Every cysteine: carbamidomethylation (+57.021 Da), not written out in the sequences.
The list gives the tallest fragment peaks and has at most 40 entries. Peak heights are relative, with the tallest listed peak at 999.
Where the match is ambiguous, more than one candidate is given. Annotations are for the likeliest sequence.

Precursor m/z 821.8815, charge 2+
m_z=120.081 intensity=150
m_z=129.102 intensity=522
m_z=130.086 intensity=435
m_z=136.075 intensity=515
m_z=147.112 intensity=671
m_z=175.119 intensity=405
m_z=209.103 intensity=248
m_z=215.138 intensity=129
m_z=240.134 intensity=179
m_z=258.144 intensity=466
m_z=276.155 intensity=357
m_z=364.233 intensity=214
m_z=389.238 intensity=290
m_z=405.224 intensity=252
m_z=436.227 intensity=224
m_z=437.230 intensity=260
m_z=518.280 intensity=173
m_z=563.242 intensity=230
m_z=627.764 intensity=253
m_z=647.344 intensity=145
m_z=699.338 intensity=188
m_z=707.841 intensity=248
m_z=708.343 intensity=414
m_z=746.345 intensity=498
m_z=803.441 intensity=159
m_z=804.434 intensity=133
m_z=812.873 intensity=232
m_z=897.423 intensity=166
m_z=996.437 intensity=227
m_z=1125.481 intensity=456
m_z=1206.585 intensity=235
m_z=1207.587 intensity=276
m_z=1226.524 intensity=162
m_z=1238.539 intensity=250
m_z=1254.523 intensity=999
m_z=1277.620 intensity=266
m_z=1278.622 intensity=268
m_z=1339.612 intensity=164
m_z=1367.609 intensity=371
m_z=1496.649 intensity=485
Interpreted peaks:
120.081	imm(F)
129.102	y1-H2O
130.086	y1-NH3
136.075	imm(Y)
147.112	y1
258.144	y2-H2O
276.155	y2
389.238	y3
405.224	b3
518.280	y4
563.242	b9^2
627.764	b10^2
746.345	b6
812.873	prec-H2O^2
897.423	y7
996.437	b8
1125.481	b9
1226.524	a10
1238.539	y10
1254.523	b10
1339.612	a11
1367.609	b11
1496.649	b12
Putative peptide: FTRPEDSYEELEK, very high, 99%
Modifications: none; Monoisotopic mass: 1641.7522 Da; Share of listed intensity explained: 68%; Cleavages seen: 7 of 12; Measured neutral mass: 1641.748 Da; Order not shown by the fragments: F1-R3, P4-D6, S7-Y8

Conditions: Source species: Moorella thermoacetica ATCC 39073. Conditions of this sample: strain: ATCC 39073; material: spores; treatment: sporulation at 55 °C; medium: meat liver agar; extract: total spore protein extract. Proteins were subjected to digestion with trypsin. Acquisition: HCD on Exactive Plus.